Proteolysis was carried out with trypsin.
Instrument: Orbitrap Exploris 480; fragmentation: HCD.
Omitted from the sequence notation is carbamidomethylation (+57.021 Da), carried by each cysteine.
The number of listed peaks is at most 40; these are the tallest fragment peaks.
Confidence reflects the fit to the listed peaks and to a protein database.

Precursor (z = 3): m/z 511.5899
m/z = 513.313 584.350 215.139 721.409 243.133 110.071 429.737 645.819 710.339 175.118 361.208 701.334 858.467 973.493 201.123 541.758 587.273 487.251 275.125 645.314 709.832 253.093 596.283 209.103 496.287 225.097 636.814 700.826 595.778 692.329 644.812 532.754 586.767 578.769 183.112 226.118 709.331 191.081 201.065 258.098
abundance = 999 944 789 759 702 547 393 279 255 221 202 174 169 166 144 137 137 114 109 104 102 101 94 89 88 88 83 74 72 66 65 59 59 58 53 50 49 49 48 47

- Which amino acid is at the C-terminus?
  That is arginine (R).

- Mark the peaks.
  - y1, 175.118
- y4, 513.313
- y5, 584.350
- y6, 721.409
- y6²⁺, 361.208
- y7, 858.467
- y7²⁺, 429.737
- y8, 973.493
- y8²⁺, 487.251
- y9²⁺, 596.283
- y10²⁺, 645.819
- y11²⁺, 710.339
- b2, 243.133
- y4-NH3, 496.287
- y10-H2O²⁺, 636.814
- y11-H2O²⁺, 701.334
- a2, 215.139
- HA internal, 209.103
- DH-CO internal, 225.097
- PQ internal, 226.118
- DH internal, 253.093
- HH internal, 275.125
- Imm-H, 110.071

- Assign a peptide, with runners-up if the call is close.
  IEVW[+31.9898]DHHAPQLR - 90%

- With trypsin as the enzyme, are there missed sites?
  No, none.

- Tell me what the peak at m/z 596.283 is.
  m/z 596.283 is labelled y9²⁺, which refers to the last 9 residues (WDHHAPQLR), charge 2+.

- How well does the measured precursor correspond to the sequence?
  Theoretical m/z 511.5917; mass error -3.5 ppm.

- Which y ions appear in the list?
  y1, y4, y5, y6, y7, y8, y9, y10 and y11.